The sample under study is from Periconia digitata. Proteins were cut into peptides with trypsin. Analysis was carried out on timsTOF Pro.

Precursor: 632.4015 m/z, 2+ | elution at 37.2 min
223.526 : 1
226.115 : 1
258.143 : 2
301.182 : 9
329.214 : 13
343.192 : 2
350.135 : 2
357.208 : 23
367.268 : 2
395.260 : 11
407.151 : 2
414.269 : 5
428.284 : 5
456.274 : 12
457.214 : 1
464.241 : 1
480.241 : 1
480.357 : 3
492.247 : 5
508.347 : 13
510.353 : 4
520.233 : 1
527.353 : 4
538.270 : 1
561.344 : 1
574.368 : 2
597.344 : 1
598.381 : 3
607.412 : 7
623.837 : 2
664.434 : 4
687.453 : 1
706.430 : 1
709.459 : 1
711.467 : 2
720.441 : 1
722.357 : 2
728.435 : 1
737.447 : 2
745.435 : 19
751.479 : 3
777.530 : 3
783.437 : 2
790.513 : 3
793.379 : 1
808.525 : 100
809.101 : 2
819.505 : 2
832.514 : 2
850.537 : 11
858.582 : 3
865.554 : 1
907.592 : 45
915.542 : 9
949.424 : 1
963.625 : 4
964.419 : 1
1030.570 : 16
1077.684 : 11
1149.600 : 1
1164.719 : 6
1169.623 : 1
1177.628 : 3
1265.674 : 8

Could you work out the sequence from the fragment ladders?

The neutral mass is 1262.788 Da for the 2+ precursor at m/z 632.4015.

y ladder from the C-terminus, baseline water + proton = 19.018:
y 301.182: +282.164 = unidentified residues
y 414.269: +113.087 = L/I
y 527.353: +113.084 = L/I
y 598.381: +71.028 = A
y 711.467: +113.086 = L/I
y 808.525: +97.058 = P
y 907.592: +99.067 = V
y 1077.684: +170.092 = perhaps A + V, or G + L/I (order unknown)
y 1164.719: +87.035 = S
From the final y ion to the full peptide (MH+): 99.08 = V

In the b series, reading runs from the N-terminus and begins at a proton (1.007):
b 357.208: +356.201 = unidentified residues
b 456.274: +99.066 = V
b 737.447: +281.173 = unidentified residues
b 850.537: +113.090 = L/I
b 963.625: +113.088 = L/I
From the final b ion to the full peptide (MH+, water subtracted): 282.16 = unidentified residues

These singly charged ions give only part of the sequence: VS{170.092}VPLALL{282.164}. Each L may be isoleucine.

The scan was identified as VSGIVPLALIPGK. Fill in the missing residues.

The gap of 170.092 is GI, calculated 170.106.
The gap of 282.164 is PGK, calculated 282.169.
Calculated mass 1262.796 Da; observed 1262.788 Da.

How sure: near certain, 99%
Assigned peaks: 226.115 b3-H2O; 258.143 int. SGI; 301.182 y3; 329.214 a4; 357.208 b4; 395.260 int. PLAL; 414.269 y4; 428.284 a5; 456.274 b5; 508.347 int. PLALI; 527.353 y5; 574.368 y12-NH3^2; 598.381 y6; 711.467 y7; 737.447 b8; 808.525 y8; 832.514 b9-H2O; 850.537 b9; 907.592 y9; 963.625 b10; 1077.684 y11; 1164.719 y12